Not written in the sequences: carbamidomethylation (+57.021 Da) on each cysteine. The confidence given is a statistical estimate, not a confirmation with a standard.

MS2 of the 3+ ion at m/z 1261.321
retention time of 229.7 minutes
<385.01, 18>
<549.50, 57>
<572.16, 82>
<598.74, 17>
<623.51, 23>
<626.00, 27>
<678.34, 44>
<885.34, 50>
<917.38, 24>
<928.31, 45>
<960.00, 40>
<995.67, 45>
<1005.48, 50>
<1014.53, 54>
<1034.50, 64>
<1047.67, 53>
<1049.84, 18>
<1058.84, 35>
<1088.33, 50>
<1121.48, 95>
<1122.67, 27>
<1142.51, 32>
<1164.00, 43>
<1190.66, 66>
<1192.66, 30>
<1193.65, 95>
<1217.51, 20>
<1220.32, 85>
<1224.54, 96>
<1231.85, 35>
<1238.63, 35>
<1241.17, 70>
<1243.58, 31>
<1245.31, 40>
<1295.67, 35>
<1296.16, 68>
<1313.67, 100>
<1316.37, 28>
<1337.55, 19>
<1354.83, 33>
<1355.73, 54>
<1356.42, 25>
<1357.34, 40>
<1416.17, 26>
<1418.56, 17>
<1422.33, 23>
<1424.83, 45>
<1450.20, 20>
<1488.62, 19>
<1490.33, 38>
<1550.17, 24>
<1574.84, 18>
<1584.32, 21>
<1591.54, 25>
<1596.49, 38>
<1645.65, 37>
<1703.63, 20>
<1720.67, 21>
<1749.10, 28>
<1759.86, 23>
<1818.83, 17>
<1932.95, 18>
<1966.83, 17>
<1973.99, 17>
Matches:
- LGCTALLGVADAISTMELDIAVYLVASVQEEFNIR, probable
Molecular formula: C167H273N41O54S2
Calculated monoisotopic mass: 3780.9318 Da
Backbone bonds with an ion: 13 of 34
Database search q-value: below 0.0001
Observed mass: 3780.941 Da
Order not fixed by the main ion series: L1-L6, L7-V9, A10-D11, I13-M16, L18-A21, V22-V25, V28-Q29, F32-R35
Interpreted peaks:
<385.01, 18> [n/a]
<549.50, 57> [y4]
<572.16, 82> [n/a]
<598.74, 17> [n/a]
<623.51, 23> [n/a]
<626.00, 27> [n/a]
<678.34, 44> [y5]
<885.34, 50> [b9]
<917.38, 24> [y7-H2O]
<928.31, 45> [n/a]
<960.00, 40> [n/a]
<995.67, 45> [n/a]
<1005.48, 50> [n/a]
<1014.53, 54> [n/a]
<1034.50, 64> [y8]
<1047.67, 53> [n/a]
<1049.84, 18> [b21-H2O^2]
<1058.84, 35> [b21^2]
<1088.33, 50> [n/a]
<1121.48, 95> [y9]
<1122.67, 27> [y9 isotope]
<1142.51, 32> [b12]
<1164.00, 43> [n/a]
<1190.66, 66> [n/a]
<1192.66, 30> [y10]
<1193.65, 95> [n/a]
<1217.51, 20> [n/a]
<1220.32, 85> [n/a]
<1224.54, 96> [n/a]
<1231.85, 35> [n/a]
<1238.63, 35> [n/a]
<1241.17, 70> [n/a]
<1243.58, 31> [n/a]
<1245.31, 40> [n/a]
<1295.67, 35> [n/a]
<1296.16, 68> [b25^2]
<1313.67, 100> [n/a]
<1316.37, 28> [n/a]
<1337.55, 19> [n/a]
<1354.83, 33> [n/a]
<1355.73, 54> [n/a]
<1356.42, 25> [y24^2]
<1357.34, 40> [n/a]
<1416.17, 26> [n/a]
<1418.56, 17> [n/a]
<1422.33, 23> [n/a]
<1424.83, 45> [n/a]
<1450.20, 20> [n/a]
<1488.62, 19> [b29^2]
<1490.33, 38> [n/a]
<1550.17, 24> [n/a]
<1574.84, 18> [b16]
<1584.32, 21> [y29^2]
<1591.54, 25> [n/a]
<1596.49, 38> [n/a]
<1645.65, 37> [n/a]
<1703.63, 20> [b17]
<1720.67, 21> [n/a]
<1749.10, 28> [n/a]
<1759.86, 23> [n/a]
<1818.83, 17> [n/a]
<1932.95, 18> [n/a]
<1966.83, 17> [n/a]
<1973.99, 17> [n/a]

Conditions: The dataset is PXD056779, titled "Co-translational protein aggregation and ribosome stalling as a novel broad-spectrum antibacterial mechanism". organism=Escherichia coli. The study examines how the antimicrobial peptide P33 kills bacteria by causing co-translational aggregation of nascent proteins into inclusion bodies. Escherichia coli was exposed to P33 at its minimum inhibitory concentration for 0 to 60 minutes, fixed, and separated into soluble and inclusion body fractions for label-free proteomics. The sample: material: cells. The digest was prepared with trypsin. Spectrometer: LTQ Orbitrap Elite. Fragment m/z values are accurate only to about 0.5.